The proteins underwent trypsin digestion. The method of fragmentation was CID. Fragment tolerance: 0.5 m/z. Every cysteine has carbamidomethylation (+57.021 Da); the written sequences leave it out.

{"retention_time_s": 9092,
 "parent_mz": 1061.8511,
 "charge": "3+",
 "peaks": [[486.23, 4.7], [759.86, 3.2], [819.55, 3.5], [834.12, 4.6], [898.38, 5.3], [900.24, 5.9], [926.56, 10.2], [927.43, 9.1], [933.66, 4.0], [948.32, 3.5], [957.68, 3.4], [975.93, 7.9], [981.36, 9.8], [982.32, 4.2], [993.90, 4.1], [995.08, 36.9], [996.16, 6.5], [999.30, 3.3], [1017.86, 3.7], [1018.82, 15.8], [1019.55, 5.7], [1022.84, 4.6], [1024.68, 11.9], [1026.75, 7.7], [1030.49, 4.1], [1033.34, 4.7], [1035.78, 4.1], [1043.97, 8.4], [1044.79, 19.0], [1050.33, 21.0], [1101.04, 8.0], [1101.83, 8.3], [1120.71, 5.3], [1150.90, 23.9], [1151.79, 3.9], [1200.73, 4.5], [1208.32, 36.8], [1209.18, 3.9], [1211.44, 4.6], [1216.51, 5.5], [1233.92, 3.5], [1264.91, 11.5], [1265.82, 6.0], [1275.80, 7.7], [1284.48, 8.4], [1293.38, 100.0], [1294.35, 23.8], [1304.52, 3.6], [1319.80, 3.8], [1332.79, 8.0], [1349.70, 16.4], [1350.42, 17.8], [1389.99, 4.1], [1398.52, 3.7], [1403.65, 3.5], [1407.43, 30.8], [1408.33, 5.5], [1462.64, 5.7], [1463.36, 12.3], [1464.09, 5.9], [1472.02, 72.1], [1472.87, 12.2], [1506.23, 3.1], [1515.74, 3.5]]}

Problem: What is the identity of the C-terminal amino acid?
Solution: Residue: lysine (K).

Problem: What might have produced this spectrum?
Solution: IQEDIGLDVLVHGEFER(+10)NDMVEFFGEK(+8) (prob. 99%)

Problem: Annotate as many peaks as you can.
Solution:
1293.38	y22++
1472.02	y25++
995.08	y16++
1208.32	y20++
1407.43	y24++
1150.90	y19++
1044.79	y17++
1349.70	y23++
1264.91	y21++
926.56	y15++
981.36	b17++
1284.48	y22-H2O++ or y22-NH3++
1332.79	b12
1101.04	y18++
486.23	b4

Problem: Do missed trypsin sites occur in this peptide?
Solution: None were missed.

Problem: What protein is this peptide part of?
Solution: 5-methyltetrahydropteroyltriglutamate--homocysteine methyltransferase (metE, A6QE38), residues 460 to 486.

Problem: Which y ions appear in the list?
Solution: y15, y16, y17, y18, y19, y20, y21, y22, y23, y24 and y25.